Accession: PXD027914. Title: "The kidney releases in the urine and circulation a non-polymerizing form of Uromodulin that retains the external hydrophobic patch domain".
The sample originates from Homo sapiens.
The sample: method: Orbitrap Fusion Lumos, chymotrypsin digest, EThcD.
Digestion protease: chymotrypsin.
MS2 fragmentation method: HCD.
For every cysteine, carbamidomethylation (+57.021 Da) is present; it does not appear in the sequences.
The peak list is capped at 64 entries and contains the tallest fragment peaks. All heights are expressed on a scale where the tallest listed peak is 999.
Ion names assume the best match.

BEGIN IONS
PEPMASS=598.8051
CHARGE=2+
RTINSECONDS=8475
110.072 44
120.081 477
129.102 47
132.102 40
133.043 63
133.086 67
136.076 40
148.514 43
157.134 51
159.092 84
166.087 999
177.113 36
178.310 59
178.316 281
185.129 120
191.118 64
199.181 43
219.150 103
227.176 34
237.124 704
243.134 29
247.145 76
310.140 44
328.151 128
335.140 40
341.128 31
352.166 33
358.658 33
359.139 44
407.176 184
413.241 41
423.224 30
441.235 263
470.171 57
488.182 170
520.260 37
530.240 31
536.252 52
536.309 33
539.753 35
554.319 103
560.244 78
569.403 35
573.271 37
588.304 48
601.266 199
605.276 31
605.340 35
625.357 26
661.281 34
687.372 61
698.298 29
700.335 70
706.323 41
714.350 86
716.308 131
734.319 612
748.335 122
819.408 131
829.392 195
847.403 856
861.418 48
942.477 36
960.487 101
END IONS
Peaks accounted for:
120.081 → imm(F)
133.043 → imm(C(cam))
157.134 → int(IA-CO)
166.087 → y1
185.129 → int(IA)
199.181 → int(II-CO)
219.150 → a2
227.176 → int(II)
237.124 → y2
243.134 → int(EI)
247.145 → b2
310.140 → int(PTE-H2O)
328.151 → int(PTE)
341.128 → int(CPT-H2O)
359.139 → int(CPT)
407.176 → b3
441.235 → int(PTEI)
488.182 → int(CPTE)
554.319 → int(PTEII)
605.276 → b5
625.357 → int(PTEIIA)
706.323 → a6
716.308 → b6-H2O
734.319 → b6
819.408 → a7
829.392 → b7-H2O
847.403 → b7
942.477 → b8-H2O
960.487 → b8
Rank 1: FVCPTEIIAF (near certain)
Chemical formula: C57H85N11O15S
Theoretical neutral mass: 1195.5947 Da
Mass error: +0.8 ppm
Intensity explained: 73%
Cleavage: one end was not made by the enzyme
Order taken from the database: F1-V2, P4-T5